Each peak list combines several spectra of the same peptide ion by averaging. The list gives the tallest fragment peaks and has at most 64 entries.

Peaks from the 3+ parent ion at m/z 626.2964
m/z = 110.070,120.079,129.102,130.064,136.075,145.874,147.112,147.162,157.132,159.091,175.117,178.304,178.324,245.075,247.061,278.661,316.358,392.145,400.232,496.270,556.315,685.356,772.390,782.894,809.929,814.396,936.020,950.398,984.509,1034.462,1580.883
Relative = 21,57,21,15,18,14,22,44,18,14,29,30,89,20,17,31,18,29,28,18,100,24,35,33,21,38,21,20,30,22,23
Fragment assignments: y1 at 175.12; y5 at 556.32; y5^2 at 278.66; y6 at 685.36; y7 at 814.40; y9 at 984.51; b2 at 245.08; b3 at 392.15; immonium F at 120.08
Sequence: DEFMQELGLEEPGLNR
Estimated confidence: confident
Share of listed intensity explained: 39%
Bond coverage: 7 of 15

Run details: In terms of species, the sample is from Escherichia coli. For these spectra the fragmentation method was HCD.